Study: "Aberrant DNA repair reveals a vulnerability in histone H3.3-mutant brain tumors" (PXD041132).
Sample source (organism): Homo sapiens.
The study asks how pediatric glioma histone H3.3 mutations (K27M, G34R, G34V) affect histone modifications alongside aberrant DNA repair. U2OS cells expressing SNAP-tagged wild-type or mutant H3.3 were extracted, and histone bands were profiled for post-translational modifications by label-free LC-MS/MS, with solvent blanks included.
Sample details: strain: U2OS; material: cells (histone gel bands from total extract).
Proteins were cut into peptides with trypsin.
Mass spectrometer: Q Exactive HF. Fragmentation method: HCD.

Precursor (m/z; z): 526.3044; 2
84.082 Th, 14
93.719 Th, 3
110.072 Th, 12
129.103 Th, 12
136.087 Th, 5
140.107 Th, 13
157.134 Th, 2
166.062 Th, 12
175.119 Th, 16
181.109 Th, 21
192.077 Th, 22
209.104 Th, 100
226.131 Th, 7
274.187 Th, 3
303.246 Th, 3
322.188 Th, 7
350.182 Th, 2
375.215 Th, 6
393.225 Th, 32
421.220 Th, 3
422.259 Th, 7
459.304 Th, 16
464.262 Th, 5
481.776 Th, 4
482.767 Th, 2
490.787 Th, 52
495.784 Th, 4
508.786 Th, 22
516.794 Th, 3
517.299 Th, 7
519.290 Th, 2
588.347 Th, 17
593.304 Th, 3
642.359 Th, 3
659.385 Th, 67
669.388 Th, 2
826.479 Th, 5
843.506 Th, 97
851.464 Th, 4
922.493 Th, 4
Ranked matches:
- AHK[+56.0262]AEGKVR (confidence 90%)
Precursor error: +0.8 ppm
Share of listed intensity explained: 79%
Backbone bonds with an ion: 7 of 8
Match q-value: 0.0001
Protein: Peroxiredoxin-5, mitochondrial (PRDX5, P30044)
Protein's organism: Homo sapiens
Neutral mass: 1050.594 Da
Order not shown by the fragments: G6-K7
Labelled peaks:
84.082 Th, 14 <imm(K-NH3)>
93.719 Th, 3 <?>
110.072 Th, 12 <imm(H)>
129.103 Th, 12 <?>
136.087 Th, 5 <?>
140.107 Th, 13 <?>
157.134 Th, 2 <?>
166.062 Th, 12 <?>
175.119 Th, 16 <y1>
181.109 Th, 21 <a2>
192.077 Th, 22 <?>
209.104 Th, 100 <b2>
226.131 Th, 7 <?>
274.187 Th, 3 <y2>
303.246 Th, 3 <?>
322.188 Th, 7 <int. HK[+56.0262]>
350.182 Th, 2 <?>
375.215 Th, 6 <b3-H2O>
393.225 Th, 32 <b3>
421.220 Th, 3 <?>
422.259 Th, 7 <y7(2+)>
459.304 Th, 16 <y4>
464.262 Th, 5 <b4>
481.776 Th, 4 <y8-H2O(2+)>
482.767 Th, 2 <?>
490.787 Th, 52 <y8(2+)>
495.784 Th, 4 <?>
508.786 Th, 22 <?>
516.794 Th, 3 <?>
517.299 Th, 7 <parent-H2O(2+)>
519.290 Th, 2 <?>
588.347 Th, 17 <y5>
593.304 Th, 3 <b5>
642.359 Th, 3 <y6-NH3>
659.385 Th, 67 <y6>
669.388 Th, 2 <?>
826.479 Th, 5 <y7-NH3>
843.506 Th, 97 <y7>
851.464 Th, 4 <?>
922.493 Th, 4 <?>